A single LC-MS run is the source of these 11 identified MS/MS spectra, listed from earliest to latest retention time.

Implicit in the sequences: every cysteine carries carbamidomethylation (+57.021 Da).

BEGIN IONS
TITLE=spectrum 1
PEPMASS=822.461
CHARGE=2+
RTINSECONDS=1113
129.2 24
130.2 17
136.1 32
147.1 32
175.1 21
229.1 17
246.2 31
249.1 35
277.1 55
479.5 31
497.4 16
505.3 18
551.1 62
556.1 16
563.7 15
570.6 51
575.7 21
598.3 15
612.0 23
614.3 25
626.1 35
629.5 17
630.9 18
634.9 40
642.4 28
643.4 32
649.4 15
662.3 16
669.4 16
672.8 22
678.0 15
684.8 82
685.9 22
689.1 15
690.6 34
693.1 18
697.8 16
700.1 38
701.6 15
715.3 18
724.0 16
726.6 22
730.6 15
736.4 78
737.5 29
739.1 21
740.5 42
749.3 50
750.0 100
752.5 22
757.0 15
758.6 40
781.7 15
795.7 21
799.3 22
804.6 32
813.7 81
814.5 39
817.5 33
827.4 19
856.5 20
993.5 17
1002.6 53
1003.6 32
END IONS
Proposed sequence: YLVEHGKKENSLVK
Assignment confidence: 99%
Next best: none found
Formula: C74H122N20O22 | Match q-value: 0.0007 | Observed mass: 1642.907 Da
Marked peaks:
147.1 → y1
246.2 → y2
817.5 → y7
1002.6 → y9
570.6 → y10^2+
634.9 → y11^2+
277.1 → b2
505.3 → b4
642.4 → b5
827.4 → b7
643.4 → b11^2+
129.2 → y1-H2O
249.1 → a2
614.3 → a5
813.7 → parent-H2O^2+
1003.6 → y9 13C

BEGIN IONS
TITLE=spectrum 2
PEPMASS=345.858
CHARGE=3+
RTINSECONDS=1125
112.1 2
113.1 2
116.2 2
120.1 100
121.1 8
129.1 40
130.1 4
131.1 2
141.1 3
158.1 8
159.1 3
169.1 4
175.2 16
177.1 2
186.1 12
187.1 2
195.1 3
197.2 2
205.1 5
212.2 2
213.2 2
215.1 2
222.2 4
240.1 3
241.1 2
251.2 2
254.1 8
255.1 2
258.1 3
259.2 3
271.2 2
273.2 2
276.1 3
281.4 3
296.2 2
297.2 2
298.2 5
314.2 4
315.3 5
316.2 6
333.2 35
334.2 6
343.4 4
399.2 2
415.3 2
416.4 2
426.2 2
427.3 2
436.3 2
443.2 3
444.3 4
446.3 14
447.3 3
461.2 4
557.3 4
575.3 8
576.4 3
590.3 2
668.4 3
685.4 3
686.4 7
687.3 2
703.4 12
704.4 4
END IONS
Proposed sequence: FGKQELGTR
Assignment confidence: 99%
Next best: none found
Formula: C45H74N14O14 | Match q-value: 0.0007 | Observed mass: 1034.552 Da
Marked peaks:
175.2 → y1
276.1 → y2
446.3 → y4
575.3 → y5
205.1 → b2
461.2 → b4
590.3 → b5
258.1 → y2-H2O
333.2 → y3 or b3
703.4 → y6 or b6
120.1 → imm F
447.3 → y4 13C
576.4 → y5 13C

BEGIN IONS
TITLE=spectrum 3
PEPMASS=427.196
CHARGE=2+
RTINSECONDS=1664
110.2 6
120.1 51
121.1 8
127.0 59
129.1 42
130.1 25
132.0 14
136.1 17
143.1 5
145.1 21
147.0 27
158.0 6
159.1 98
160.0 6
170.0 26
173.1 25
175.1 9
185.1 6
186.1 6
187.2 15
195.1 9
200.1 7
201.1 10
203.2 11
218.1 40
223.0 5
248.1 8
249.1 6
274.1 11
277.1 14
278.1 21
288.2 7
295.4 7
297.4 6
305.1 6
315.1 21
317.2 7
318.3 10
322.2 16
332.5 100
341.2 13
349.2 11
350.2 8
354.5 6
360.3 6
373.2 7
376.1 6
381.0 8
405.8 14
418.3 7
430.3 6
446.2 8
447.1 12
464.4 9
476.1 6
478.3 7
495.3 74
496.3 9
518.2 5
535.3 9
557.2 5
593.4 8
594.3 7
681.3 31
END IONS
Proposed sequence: GDWYNAK
Assignment confidence: 99%
Next best: none found
Formula: C39H52N10O12 | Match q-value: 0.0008 | Observed mass: 852.377 Da
Marked peaks:
147.0 → y1
218.1 → y2
495.3 → y4
248.1 → y4^2+
681.3 → y5
173.1 → b2
129.1 → y1-H2O
200.1 → y2-H2O
201.1 → y2-NH3
478.3 → y4-NH3
145.1 → a2
341.2 → b3-H2O or y5^2+
418.3 → parent-H2O^2+
136.1 → imm Y
159.1 → imm W
496.3 → y4 13C

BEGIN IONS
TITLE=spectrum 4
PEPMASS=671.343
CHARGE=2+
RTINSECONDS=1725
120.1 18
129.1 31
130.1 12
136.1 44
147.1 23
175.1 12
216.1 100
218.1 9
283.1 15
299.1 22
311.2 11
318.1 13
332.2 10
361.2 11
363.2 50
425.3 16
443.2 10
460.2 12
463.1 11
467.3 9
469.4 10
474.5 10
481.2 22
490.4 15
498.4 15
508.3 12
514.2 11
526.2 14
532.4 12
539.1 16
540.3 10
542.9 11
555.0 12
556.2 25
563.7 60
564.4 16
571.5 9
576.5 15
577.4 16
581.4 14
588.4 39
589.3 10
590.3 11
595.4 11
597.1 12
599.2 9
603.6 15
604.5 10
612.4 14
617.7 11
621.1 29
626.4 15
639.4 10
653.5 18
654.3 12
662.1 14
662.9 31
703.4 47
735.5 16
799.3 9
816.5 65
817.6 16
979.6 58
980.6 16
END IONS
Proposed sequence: TNFYLDKQNAK
Assignment confidence: 99%
Next best: none found
Formula: C60H92N16O19 | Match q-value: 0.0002 | Observed mass: 1340.671 Da
Marked peaks:
147.1 → y1
218.1 → y2
332.2 → y3
460.2 → y4
588.4 → y5
703.4 → y6
816.5 → y7
979.6 → y8
490.4 → y8^2+
563.7 → y9^2+
621.1 → y10^2+
216.1 → b2
363.2 → b3
526.2 → b4
639.4 → b5
129.1 → y1-H2O
443.2 → y4-NH3
508.3 → b4-H2O
120.1 → imm F
136.1 → imm Y
589.3 → y5 13C
817.6 → y7 13C
980.6 → y8 13C

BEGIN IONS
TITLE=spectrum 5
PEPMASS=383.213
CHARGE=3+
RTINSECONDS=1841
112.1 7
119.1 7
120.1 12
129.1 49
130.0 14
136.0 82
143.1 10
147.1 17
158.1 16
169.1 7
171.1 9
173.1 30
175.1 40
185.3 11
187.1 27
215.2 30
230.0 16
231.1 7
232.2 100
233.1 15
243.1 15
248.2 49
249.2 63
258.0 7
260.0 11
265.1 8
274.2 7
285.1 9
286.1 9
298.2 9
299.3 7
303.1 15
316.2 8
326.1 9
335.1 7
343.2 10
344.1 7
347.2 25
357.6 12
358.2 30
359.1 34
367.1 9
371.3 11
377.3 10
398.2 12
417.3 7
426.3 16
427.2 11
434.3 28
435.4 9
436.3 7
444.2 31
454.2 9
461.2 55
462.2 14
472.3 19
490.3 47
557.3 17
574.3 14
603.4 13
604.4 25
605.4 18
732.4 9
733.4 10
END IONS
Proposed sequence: QSSIQGIMKR
Assignment confidence: 90%
Next best: none found
Formula: C47H86N16O15S | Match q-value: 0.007 | Observed mass: 1146.617 Da
Marked peaks:
175.1 → y1
434.3 → y3
274.2 → y4^2+
604.4 → y5
732.4 → y6
158.1 → y1-NH3
417.3 → y3-NH3
398.2 → b4-H2O
285.1 → b3-H2O or y2-H2O
286.1 → b3-NH3 or y2-NH3
303.1 → y2 or b3
377.3 → parent-H2O^3+
435.4 → y3 13C

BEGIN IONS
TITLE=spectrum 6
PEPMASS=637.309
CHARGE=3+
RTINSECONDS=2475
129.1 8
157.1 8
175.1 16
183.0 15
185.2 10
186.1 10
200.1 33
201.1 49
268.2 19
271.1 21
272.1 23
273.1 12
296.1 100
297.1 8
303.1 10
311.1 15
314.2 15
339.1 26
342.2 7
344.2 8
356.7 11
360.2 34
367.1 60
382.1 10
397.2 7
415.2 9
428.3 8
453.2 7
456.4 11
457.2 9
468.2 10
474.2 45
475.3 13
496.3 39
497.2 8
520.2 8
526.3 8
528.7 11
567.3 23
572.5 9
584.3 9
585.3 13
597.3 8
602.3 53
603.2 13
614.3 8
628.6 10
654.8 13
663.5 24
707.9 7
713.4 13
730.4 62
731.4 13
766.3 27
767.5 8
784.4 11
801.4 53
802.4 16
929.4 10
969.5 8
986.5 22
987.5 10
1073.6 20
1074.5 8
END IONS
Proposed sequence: [Gln->pyro-Glu]-QALAEAQAASGQAQQNGQR
Assignment confidence: 99%
Next best: none found
Formula: C76H124N28O30 | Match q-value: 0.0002 | Observed mass: 1908.905 Da
Marked peaks:
175.1 → y1
303.1 → y2
360.2 → y3
474.2 → y4
602.3 → y5
730.4 → y6
801.4 → y7
929.4 → y8
986.5 → y9
1073.6 → y10
707.9 → y14^2+
183.0 → b2
296.1 → b3
367.1 → b4
496.3 → b5
567.3 → b6
766.3 → b8
654.8 → b14^2+
157.1 → y1-H2O
342.2 → y3-H2O
584.3 → y5-H2O
585.3 → y5-NH3
784.4 → y7-NH3
969.5 → y9-NH3
663.5 → y13-H2O^2+
268.2 → a3
475.3 → y4 13C
497.2 → b5 13C
603.2 → y5 13C
731.4 → y6 13C
767.5 → b8 13C
802.4 → y7 13C
987.5 → y9 13C
1074.5 → y10 13C

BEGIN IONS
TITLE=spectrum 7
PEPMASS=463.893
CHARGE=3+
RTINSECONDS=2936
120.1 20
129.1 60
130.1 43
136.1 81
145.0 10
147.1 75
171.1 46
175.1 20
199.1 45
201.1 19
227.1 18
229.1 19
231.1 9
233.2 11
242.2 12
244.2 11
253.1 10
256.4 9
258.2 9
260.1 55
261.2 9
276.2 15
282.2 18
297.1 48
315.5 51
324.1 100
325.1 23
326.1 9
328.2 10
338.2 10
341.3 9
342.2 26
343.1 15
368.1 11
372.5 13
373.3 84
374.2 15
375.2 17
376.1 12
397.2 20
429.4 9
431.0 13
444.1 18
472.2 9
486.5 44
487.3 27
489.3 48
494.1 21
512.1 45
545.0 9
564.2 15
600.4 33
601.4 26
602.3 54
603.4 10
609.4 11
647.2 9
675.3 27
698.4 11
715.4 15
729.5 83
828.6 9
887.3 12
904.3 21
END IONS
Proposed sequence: SGHDDYNDILLK
Assignment confidence: 99%
Next best: none found
Formula: C60H92N16O22 | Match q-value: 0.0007 | Observed mass: 1388.657 Da
Marked peaks:
147.1 → y1
260.1 → y2
373.3 → y3
486.5 → y4
601.4 → y5
715.4 → y6
145.0 → b2
282.2 → b3
397.2 → b4
199.1 → b4^2+
512.1 → b5
675.3 → b6
338.2 → b6^2+
904.3 → b8
129.1 → y1-H2O
242.2 → y2-H2O
698.4 → y6-NH3
494.1 → b5-H2O
136.1 → imm Y
374.2 → y3 13C

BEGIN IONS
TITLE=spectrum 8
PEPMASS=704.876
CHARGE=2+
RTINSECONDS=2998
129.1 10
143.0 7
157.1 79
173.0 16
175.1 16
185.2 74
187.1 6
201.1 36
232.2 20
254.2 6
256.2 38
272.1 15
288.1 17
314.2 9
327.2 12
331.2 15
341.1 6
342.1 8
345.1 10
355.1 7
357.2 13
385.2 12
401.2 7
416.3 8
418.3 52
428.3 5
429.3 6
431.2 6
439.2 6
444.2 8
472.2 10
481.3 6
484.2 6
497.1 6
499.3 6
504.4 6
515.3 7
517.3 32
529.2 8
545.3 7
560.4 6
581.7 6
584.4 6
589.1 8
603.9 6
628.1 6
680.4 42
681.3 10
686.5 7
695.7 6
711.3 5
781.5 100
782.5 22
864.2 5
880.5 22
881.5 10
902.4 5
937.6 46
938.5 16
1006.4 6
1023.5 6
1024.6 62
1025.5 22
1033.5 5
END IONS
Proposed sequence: ALADTGVTYVSVGR
Assignment confidence: 99%
Next best: none found
Formula: C61H101N17O21 | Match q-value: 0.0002 | Observed mass: 1407.737 Da
Marked peaks:
175.1 → y1
232.2 → y2
331.2 → y3
418.3 → y4
517.3 → y5
680.4 → y6
781.5 → y7
880.5 → y8
937.6 → y9
185.2 → b2
256.2 → b3
472.2 → b5
529.2 → b6
314.2 → y3-NH3
401.2 → y4-NH3
499.3 → y5-H2O
711.3 → b8-H2O
444.2 → a5
157.1 → a2 or y1-H2O
681.3 → y6 13C
782.5 → y7 13C
881.5 → y8 13C
938.5 → y9 13C

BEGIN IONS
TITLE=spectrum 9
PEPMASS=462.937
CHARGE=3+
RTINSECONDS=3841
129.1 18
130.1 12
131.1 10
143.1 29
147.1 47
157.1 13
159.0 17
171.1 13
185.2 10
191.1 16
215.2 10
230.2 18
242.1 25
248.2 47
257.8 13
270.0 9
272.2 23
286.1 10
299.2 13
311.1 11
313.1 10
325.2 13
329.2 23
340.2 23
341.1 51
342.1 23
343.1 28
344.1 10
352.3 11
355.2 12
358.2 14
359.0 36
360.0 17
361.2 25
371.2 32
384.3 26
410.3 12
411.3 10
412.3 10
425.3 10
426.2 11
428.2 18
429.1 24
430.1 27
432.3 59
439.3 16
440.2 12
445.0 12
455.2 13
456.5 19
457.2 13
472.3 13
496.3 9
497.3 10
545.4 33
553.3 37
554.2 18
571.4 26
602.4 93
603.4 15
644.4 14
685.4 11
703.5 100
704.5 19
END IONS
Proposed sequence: QSAAVGGITGIALTK
Assignment confidence: 99%
Next best: none found
Formula: C60H107N17O20 | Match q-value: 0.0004 | Observed mass: 1385.789 Da
Marked peaks:
147.1 → y1
248.2 → y2
361.2 → y3
432.3 → y4
545.4 → y5
602.4 → y6
703.5 → y7
352.3 → y7^2+
358.2 → b4
571.4 → b7
230.2 → y2-H2O
340.2 → b4-H2O
439.3 → b5-H2O
496.3 → b6-H2O
497.3 → b6-NH3
553.3 → b7-H2O
554.2 → b7-H2O 13C
603.4 → y6 13C
704.5 → y7 13C

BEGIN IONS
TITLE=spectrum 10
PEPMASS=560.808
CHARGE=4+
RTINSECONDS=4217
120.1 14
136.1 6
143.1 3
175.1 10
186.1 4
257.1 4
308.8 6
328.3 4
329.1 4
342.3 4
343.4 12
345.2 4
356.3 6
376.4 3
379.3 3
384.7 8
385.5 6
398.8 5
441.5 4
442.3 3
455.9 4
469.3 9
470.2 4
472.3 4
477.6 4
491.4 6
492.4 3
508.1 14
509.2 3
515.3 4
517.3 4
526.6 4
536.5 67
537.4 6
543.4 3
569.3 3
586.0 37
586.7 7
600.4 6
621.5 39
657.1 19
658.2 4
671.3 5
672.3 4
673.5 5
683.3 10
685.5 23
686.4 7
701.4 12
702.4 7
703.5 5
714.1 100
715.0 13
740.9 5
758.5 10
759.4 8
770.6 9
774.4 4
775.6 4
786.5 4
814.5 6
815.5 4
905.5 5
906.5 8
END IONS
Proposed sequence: GDRTLGTLGGAAVGALAGREIER
Assignment confidence: 99%
Next best: none found
Formula: C93H162N32O32 | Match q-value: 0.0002 | Observed mass: 2239.203 Da
Marked peaks:
175.1 → y1
586.0 → y11^2+
621.5 → y12^2+
657.1 → y13^2+
685.5 → y14^2+
714.1 → y15^2+
770.6 → y16^2+
329.1 → b3
543.4 → b5
600.4 → b6
701.4 → b7
814.5 → b8
683.3 → b7-H2O
508.1 → y9^2+ or y16-H2O^3+

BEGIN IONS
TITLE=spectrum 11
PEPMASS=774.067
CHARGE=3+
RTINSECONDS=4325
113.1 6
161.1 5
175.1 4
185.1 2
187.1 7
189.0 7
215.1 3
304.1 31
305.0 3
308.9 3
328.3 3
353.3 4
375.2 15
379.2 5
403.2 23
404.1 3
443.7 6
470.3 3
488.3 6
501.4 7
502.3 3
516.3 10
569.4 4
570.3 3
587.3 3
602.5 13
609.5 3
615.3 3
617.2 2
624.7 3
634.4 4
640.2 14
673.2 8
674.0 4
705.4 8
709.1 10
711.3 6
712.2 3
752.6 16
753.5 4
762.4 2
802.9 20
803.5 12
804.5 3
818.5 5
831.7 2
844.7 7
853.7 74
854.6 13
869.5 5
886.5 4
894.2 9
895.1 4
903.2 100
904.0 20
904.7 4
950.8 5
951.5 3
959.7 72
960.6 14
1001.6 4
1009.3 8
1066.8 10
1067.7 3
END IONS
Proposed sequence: GMDVIVTTSAKTDDEARELLR
Assignment confidence: 99%
Next best: none found
Formula: C96H166N28O36S | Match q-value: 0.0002 | Observed mass: 2319.179 Da
Marked peaks:
175.1 → y1
379.2 → y6^2+
886.5 → y7
1001.6 → y8
609.5 → y10^2+
752.6 → y13^2+
802.9 → y14^2+
853.7 → y15^2+
903.2 → y16^2+
959.7 → y17^2+
640.2 → y17^3+
1009.3 → y18^2+
1066.8 → y19^2+
189.0 → b2
304.1 → b3
403.2 → b4
516.3 → b5
615.3 → b6
161.1 → a2
375.2 → a4
587.3 → a6
673.2 → y18^3+ or y11^2+
709.1 → y12^2+ or b14-H2O^2+
404.1 → b4 13C

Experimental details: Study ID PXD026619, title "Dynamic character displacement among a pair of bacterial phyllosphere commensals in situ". Species listed for the study: Rhizobium sp. Leaf68 and Sphingomonas sp. Leaf257. Digestion enzyme: trypsin. The fragmentation method was HCD, and the measurements were made on Orbitrap Fusion. Fragment masses are of low resolution, good to about 0.5 m/z.